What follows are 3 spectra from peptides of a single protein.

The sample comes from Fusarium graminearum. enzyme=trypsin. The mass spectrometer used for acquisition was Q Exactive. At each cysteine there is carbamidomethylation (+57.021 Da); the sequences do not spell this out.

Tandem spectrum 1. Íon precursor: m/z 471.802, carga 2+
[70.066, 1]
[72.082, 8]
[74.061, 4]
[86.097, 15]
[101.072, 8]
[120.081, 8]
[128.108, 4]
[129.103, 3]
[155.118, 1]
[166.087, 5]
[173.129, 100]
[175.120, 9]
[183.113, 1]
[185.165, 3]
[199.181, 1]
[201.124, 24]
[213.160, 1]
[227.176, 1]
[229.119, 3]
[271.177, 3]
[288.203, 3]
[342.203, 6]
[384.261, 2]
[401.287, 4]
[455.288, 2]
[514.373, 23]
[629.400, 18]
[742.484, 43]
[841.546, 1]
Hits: {"TVLDLLLR": 0.99}
Fragment annotation:
[70.066, 1] "n/a"
[72.082, 8] "V immonium"
[74.061, 4] "a1"
[86.097, 15] "L/I immonium"
[101.072, 8] "n/a"
[120.081, 8] "n/a"
[128.108, 4] "n/a"
[129.103, 3] "n/a"
[155.118, 1] "n/a"
[166.087, 5] "n/a"
[173.129, 100] "a2"
[175.120, 9] "y1"
[183.113, 1] "b2-H2O"
[185.165, 3] "internal VL-CO"
[199.181, 1] "internal LL-CO"
[201.124, 24] "b2"
[213.160, 1] "internal VL"
[227.176, 1] "internal LL"
[229.119, 3] "internal LD"
[271.177, 3] "y2-NH3"
[288.203, 3] "y2"
[342.203, 6] "internal LDL"
[384.261, 2] "y3-NH3"
[401.287, 4] "y3"
[455.288, 2] "internal LDLL"
[514.373, 23] "y4"
[629.400, 18] "y5"
[742.484, 43] "y6"
[841.546, 1] "y7"

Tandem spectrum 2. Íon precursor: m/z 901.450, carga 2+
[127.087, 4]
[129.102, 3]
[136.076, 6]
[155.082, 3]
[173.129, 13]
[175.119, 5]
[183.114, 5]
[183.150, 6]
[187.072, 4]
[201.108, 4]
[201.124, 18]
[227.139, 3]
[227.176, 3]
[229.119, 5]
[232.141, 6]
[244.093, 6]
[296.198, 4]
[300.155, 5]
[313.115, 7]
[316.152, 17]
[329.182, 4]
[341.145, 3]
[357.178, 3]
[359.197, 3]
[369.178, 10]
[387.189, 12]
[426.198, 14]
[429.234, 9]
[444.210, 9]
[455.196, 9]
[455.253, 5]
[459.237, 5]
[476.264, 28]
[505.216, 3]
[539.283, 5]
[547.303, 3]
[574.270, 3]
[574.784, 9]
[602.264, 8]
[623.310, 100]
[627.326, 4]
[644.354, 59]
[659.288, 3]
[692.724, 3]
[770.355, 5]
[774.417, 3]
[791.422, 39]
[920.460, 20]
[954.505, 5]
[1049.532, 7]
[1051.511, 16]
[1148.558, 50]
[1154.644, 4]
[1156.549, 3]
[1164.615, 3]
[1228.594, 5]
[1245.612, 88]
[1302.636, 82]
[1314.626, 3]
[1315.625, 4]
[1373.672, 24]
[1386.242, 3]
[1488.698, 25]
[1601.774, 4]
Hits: {"ISIDAGPPMEFPAPFGR": 0.99}
Fragment annotation:
[127.087, 4] "internal GP-CO"
[129.102, 3] "n/a"
[136.076, 6] "n/a"
[155.082, 3] "internal GP"
[173.129, 13] "a2"
[175.119, 5] "y1"
[183.114, 5] "b2-H2O"
[183.150, 6] "n/a"
[187.072, 4] "internal DA"
[201.108, 4] "n/a"
[201.124, 18] "b2"
[227.139, 3] "n/a"
[227.176, 3] "n/a"
[229.119, 5] "internal ID"
[232.141, 6] "y2"
[244.093, 6] "internal DAG"
[296.198, 4] "b3-H2O"
[300.155, 5] "internal IDA"
[313.115, 7] "n/a"
[316.152, 17] "internal SID"
[329.182, 4] "n/a"
[341.145, 3] "internal DAGP"
[357.178, 3] "internal IDAG"
[359.197, 3] "n/a"
[369.178, 10] "n/a"
[387.189, 12] "internal SIDA"
[426.198, 14] "n/a"
[429.234, 9] "b4"
[444.210, 9] "n/a"
[455.196, 9] "internal PPME"
[455.253, 5] "n/a"
[459.237, 5] "y4-NH3"
[476.264, 28] "y4"
[505.216, 3] "internal PMEF"
[539.283, 5] "b6-H2O"
[547.303, 3] "y5"
[574.270, 3] "n/a"
[574.784, 9] "y10++"
[602.264, 8] "internal PPMEF"
[623.310, 100] "y11++"
[627.326, 4] "y6-NH3"
[644.354, 59] "y6"
[659.288, 3] "n/a"
[692.724, 3] "n/a"
[770.355, 5] "n/a"
[774.417, 3] "n/a"
[791.422, 39] "y7"
[920.460, 20] "y8"
[954.505, 5] "n/a"
[1049.532, 7] "n/a"
[1051.511, 16] "y9"
[1148.558, 50] "y10"
[1154.644, 4] "n/a"
[1156.549, 3] "n/a"
[1164.615, 3] "n/a"
[1228.594, 5] "y11-NH3"
[1245.612, 88] "y11"
[1302.636, 82] "y12"
[1314.626, 3] "n/a"
[1315.625, 4] "n/a"
[1373.672, 24] "y13"
[1386.242, 3] "n/a"
[1488.698, 25] "y14"
[1601.774, 4] "y15"

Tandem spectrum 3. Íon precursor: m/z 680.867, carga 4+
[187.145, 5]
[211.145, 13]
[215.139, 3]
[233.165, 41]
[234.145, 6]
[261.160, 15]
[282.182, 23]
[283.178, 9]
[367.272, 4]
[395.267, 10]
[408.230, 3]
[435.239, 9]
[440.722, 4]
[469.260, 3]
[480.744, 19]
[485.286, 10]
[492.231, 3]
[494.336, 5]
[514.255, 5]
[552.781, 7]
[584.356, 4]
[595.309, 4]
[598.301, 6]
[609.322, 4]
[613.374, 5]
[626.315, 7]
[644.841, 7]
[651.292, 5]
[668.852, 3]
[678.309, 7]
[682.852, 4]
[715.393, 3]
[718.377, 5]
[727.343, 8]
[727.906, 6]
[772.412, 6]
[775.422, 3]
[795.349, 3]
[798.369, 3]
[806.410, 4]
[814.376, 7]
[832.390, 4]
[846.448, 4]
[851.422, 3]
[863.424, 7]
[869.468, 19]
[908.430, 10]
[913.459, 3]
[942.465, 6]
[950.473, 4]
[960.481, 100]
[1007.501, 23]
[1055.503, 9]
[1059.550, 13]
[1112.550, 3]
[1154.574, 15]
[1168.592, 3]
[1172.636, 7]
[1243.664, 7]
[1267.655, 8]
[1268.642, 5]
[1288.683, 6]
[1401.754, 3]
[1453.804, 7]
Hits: {"IFGPEMHVSGIVPLALVPGKWEESK": 0.99}
Fragment annotation:
[187.145, 5] "n/a"
[211.145, 13] "internal PL"
[215.139, 3] "n/a"
[233.165, 41] "a2"
[234.145, 6] "y2"
[261.160, 15] "b2"
[282.182, 23] "internal PLA"
[283.178, 9] "internal PGK"
[367.272, 4] "n/a"
[395.267, 10] "internal PLAL"
[408.230, 3] "n/a"
[435.239, 9] "n/a"
[440.722, 4] "n/a"
[469.260, 3] "internal PGKW"
[480.744, 19] "y8++"
[485.286, 10] "n/a"
[492.231, 3] "y4"
[494.336, 5] "internal PLALV"
[514.255, 5] "n/a"
[552.781, 7] "n/a"
[584.356, 4] "n/a"
[595.309, 4] "n/a"
[598.301, 6] "internal PGKWE"
[609.322, 4] "n/a"
[613.374, 5] "n/a"
[626.315, 7] "n/a"
[644.841, 7] "n/a"
[651.292, 5] "n/a"
[668.852, 3] "n/a"
[678.309, 7] "y5"
[682.852, 4] "b13++"
[715.393, 3] "n/a"
[718.377, 5] "n/a"
[727.343, 8] "internal PGKWEE"
[727.906, 6] "n/a"
[772.412, 6] "n/a"
[775.422, 3] "n/a"
[795.349, 3] "n/a"
[798.369, 3] "n/a"
[806.410, 4] "y6"
[814.376, 7] "n/a"
[832.390, 4] "n/a"
[846.448, 4] "n/a"
[851.422, 3] "n/a"
[863.424, 7] "y7"
[869.468, 19] "n/a"
[908.430, 10] "n/a"
[913.459, 3] "n/a"
[942.465, 6] "y8-H2O"
[950.473, 4] "n/a"
[960.481, 100] "y8"
[1007.501, 23] "n/a"
[1055.503, 9] "b10"
[1059.550, 13] "y9"
[1112.550, 3] "n/a"
[1154.574, 15] "n/a"
[1168.592, 3] "b11"
[1172.636, 7] "y10"
[1243.664, 7] "y11"
[1267.655, 8] "b12"
[1268.642, 5] "n/a"
[1288.683, 6] "n/a"
[1401.754, 3] "n/a"
[1453.804, 7] "y13"

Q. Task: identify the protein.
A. ATP citrate synthase (FUG_LOCUS356001, A0A2H3FH63, Gibberella zeae).

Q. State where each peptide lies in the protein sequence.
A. ISIDAGPPMEFPAPFGR (282-298), TVLDLLLR (376-383), IFGPEMHVSGIVPLALVPGKWEESK (459-483).

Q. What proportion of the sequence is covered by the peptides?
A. 50 of its 489 residues (10%).